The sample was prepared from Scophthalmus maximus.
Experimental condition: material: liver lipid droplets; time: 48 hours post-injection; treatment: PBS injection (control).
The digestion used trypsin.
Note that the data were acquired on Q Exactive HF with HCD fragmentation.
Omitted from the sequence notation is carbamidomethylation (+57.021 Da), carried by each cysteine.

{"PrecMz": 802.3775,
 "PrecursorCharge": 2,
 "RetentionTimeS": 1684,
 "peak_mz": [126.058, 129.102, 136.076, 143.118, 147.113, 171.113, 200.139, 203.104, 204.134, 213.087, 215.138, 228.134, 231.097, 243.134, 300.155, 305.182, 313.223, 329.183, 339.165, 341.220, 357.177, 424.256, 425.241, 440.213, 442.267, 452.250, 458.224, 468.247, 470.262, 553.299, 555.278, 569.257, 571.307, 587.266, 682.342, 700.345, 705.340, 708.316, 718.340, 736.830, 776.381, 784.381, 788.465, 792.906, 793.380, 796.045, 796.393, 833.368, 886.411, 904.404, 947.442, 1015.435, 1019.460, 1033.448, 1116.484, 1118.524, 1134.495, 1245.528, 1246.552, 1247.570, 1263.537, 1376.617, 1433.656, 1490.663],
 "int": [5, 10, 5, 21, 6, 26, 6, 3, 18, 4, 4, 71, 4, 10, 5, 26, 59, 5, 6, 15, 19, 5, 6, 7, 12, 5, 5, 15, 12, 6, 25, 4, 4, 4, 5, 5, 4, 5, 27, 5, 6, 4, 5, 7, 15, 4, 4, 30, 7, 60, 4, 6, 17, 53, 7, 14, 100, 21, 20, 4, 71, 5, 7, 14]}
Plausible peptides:
1. LGGLETEADYSYTGK [99%]
Modified residues: none | Chemical formula: C70H106N16O27 | Precursor error: -0.6 ppm | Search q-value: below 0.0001 | Residues whose order the peaks leave open: none
Peak identities:
| m/z | ion |
|---|---|
| 147.113 | y1 |
| 204.134 | y2 |
| 305.182 | y3 |
| 468.247 | y4 |
| 555.278 | y5 |
| 718.340 | y6 |
| 833.368 | y7 |
| 904.404 | y8 |
| 1033.448 | y9 |
| 1134.495 | y10 |
| 1263.537 | y11 |
| 1376.617 | y12 |
| 1433.656 | y13 |
| 1490.663 | y14 |
| 171.113 | b2 |
| 228.134 | b3 |
| 341.220 | b4 |
| 470.262 | b5 |
| 571.307 | b6 |
| 700.345 | b7 |
| 886.411 | b9 |
| 129.102 | y1-H2O |
| 1015.435 | y9-H2O |
| 1116.484 | y10-H2O |
| 1245.528 | y11-H2O |
| 708.316 | y13-H2O++ |
| 736.830 | y14-H2O++ |
| 452.250 | b5-H2O |
| 553.299 | b6-H2O |
| 682.342 | b7-H2O |
| 143.118 | a2 |
| 200.139 | a3 |
| 313.223 | a4 |
| 442.267 | a5 |
| 793.380 | precursor-H2O++ |
| 203.104 | internal ET-CO |
| 213.087 | internal ET-H2O |
| 215.138 | internal LE-CO |
| 231.097 | internal ET |
| 243.134 | internal LE |
| 300.155 | internal GLE |
| 357.177 | internal GGLE |
| 136.076 | Y immonium |